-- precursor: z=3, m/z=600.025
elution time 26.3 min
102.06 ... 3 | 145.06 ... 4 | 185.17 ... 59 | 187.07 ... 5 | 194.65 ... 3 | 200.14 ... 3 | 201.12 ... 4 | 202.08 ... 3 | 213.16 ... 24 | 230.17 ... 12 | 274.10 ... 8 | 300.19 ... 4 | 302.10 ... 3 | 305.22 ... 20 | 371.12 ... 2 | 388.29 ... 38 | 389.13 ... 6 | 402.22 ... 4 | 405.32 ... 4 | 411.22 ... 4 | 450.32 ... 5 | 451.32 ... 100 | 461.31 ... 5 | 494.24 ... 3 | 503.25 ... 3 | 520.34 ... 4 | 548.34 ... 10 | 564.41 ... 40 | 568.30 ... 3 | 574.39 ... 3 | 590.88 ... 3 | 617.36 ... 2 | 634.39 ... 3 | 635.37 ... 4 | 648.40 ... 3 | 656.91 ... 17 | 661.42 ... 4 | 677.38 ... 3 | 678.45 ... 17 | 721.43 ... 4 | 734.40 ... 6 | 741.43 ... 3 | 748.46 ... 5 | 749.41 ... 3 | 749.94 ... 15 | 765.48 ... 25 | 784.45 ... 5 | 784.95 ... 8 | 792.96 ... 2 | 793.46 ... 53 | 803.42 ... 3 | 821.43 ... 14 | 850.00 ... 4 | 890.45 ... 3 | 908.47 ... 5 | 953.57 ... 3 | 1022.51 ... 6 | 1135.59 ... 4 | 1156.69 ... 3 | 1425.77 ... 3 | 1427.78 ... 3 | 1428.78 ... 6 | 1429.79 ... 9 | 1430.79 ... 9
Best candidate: VLSGEDK[TMTpro]SNIK[TMTpro], high
Modified residues: a TMTpro tag on K7 and a TMTpro tag on K11
Theoretical neutral mass: 1797.0493 Da
Cleavages seen: 9 of 10
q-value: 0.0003
Neutral mass: 1797.053 Da
Residues the ladder does not order: D6-K7
What each peak is:
102.06 ... 3 imm. E | 145.06 ... 4 SG internal | 185.17 ... 59 a2 | 187.07 ... 5 GE internal | 194.65 ... 3 n/a | 200.14 ... 3 n/a | 201.12 ... 4 LS internal | 202.08 ... 3 SN internal | 213.16 ... 24 b2 | 230.17 ... 12 n/a | 274.10 ... 8 SGE internal | 300.19 ... 4 b3 | 302.10 ... 3 GED internal | 305.22 ... 20 tag ion | 371.12 ... 2 n/a | 388.29 ... 38 n/a | 389.13 ... 6 SGED internal | 402.22 ... 4 n/a | 405.32 ... 4 n/a | 411.22 ... 4 n/a | 450.32 ... 5 n/a | 451.32 ... 100 y1 | 461.31 ... 5 n/a | 494.24 ... 3 n/a | 503.25 ... 3 n/a | 520.34 ... 4 K[TMTpro]S internal | 548.34 ... 10 DK[TMTpro] internal | 564.41 ... 40 y2 | 568.30 ... 3 n/a | 574.39 ... 3 n/a | 590.88 ... 3 y5-17^2 | 617.36 ... 2 DK[TMTpro]S-18 internal | 634.39 ... 3 K[TMTpro]SN internal | 635.37 ... 4 DK[TMTpro]S internal | 648.40 ... 3 y6-17^2 | 656.91 ... 17 y6^2 | 661.42 ... 4 y3-17 | 677.38 ... 3 EDK[TMTpro] internal | 678.45 ... 17 y3 | 721.43 ... 4 y7^2 | 734.40 ... 6 GEDK[TMTpro] internal | 741.43 ... 3 y8-17^2 | 748.46 ... 5 y4-17 | 749.41 ... 3 n/a | 749.94 ... 15 y8^2 | 765.48 ... 25 y4 | 784.45 ... 5 y9-18^2 | 784.95 ... 8 y9-17^2 | 792.96 ... 2 n/a | 793.46 ... 53 y9^2 | 803.42 ... 3 n/a | 821.43 ... 14 n/a | 850.00 ... 4 y10^2 | 890.45 ... 3 n/a | 908.47 ... 5 n/a | 953.57 ... 3 n/a | 1022.51 ... 6 n/a | 1135.59 ... 4 n/a | 1156.69 ... 3 n/a | 1425.77 ... 3 n/a | 1427.78 ... 3 n/a | 1428.78 ... 6 n/a | 1429.79 ... 9 n/a | 1430.79 ... 9 n/a

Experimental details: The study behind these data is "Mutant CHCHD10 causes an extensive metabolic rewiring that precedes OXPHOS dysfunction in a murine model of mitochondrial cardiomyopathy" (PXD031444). The sample under study is from Mus musculus. Conditions of this sample: material: heart. Digested with trypsin. Precursors were fragmented using HCD; instrument: Orbitrap Fusion Lumos.